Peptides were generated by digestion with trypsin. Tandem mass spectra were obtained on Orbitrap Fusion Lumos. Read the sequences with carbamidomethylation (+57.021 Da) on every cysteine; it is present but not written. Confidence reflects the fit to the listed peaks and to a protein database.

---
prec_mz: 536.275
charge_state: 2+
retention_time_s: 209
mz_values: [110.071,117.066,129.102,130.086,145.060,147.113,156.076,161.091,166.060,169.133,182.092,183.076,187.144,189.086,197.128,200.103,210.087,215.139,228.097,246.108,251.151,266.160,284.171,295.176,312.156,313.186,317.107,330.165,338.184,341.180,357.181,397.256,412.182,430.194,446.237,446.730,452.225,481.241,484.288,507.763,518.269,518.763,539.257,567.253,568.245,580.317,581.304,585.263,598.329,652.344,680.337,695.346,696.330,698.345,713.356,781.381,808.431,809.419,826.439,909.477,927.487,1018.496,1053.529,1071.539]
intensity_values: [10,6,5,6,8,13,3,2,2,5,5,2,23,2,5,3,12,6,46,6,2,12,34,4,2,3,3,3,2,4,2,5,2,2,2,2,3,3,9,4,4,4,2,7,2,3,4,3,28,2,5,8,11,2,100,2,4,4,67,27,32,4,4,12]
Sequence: GSTLDNSLHK [0.99]
Molecular formula: C44H74N14O17 | Bond coverage: 9 of 9 | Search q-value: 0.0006 | Stretches of unproven order: none
Identified fragments: y6 713.36 | y7 826.44 | b3-H2O 228.10 | y2 284.17 | y8 927.49 | y5 598.33 | y8-H2O 909.48 | int TL-CO 187.14 | y1 147.11 | y2-H2O 266.16 | parent 1071.54 | y6-NH3 696.33 | immonium H 110.07 | y4 484.29 | b2 145.06 | y6-H2O 695.35 | a2 117.07 | int TL 215.14 | b3 246.11 | y1-NH3 130.09 | y3 397.26 | y1-H2O 129.10 | int TL-H2O 197.13 | y5-NH3 581.30 | y9++ 507.76 | b4-H2O 341.18 | y7-H2O 808.43 | y7-NH3 809.42 | int TLD 330.17 | int NSLH 452.23 | y5-H2O 580.32 | int DNS 317.11 | y6++ 357.18 | int ST-CO 161.09 | int LH 251.15 | int TLD-H2O 312.16 | int ST 189.09 | int SLH 338.18 | int LDNS 430.19